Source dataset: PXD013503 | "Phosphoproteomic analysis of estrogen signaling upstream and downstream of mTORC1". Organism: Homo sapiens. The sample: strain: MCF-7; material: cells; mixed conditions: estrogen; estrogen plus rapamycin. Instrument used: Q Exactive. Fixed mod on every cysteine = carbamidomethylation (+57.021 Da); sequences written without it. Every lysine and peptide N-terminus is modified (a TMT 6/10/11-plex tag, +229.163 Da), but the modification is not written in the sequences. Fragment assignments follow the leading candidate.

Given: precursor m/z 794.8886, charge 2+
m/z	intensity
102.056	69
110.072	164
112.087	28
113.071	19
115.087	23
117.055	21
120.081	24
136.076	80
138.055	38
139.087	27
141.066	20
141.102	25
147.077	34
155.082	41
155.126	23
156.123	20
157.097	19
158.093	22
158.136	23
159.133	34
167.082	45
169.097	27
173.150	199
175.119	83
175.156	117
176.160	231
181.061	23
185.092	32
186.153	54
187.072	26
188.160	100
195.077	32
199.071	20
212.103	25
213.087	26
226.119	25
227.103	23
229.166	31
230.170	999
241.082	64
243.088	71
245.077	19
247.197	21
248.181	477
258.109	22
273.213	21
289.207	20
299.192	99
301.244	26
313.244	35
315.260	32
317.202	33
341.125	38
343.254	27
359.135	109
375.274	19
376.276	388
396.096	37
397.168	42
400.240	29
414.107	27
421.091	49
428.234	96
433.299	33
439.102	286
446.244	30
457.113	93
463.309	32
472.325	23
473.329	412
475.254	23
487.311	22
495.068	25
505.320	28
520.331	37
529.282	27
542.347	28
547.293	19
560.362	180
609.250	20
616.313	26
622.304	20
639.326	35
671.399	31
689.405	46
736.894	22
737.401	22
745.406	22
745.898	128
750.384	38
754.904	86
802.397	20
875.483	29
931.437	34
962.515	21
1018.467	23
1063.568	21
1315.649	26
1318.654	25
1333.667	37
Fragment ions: y1 +K at 376.28; y2 +P at 473.33; y3 +S at 560.36; y4 +E at 689.41; y5 +W at 875.48; y6 +S at 962.52; y7 +T at 1063.57; b1 +S(ph) at 397.17; y3-H2O at 542.35; y4-H2O at 671.40; b2-H3PO4 at 428.23; b3-H3PO4 at 529.28; b3-H2O at 609.25; b4-H3PO4 at 616.31; b5-H3PO4 at 802.40; b6-H3PO4 at 931.44; b7-H3PO4 at 1018.47; precursor-H3PO4²⁺ at 745.90; imm(E) at 102.06; intact tag at 230.17
Proposed sequence: S(ph)ETSWESPK - 0.85; or SETS(ph)WESPK - 0.05; or SET(ph)SWESPK - 0.05
These differ only in where the modification sits.
PTMs: phosphorylation on S1
Mass error: +2.5 ppm
Bond coverage: 8 of 8
Protein match: Protein LYRIC (MTDH, Q86UE4)
Protein positions: 562-570
Neutral mass: 1587.763 Da
Stretches of unproven order: none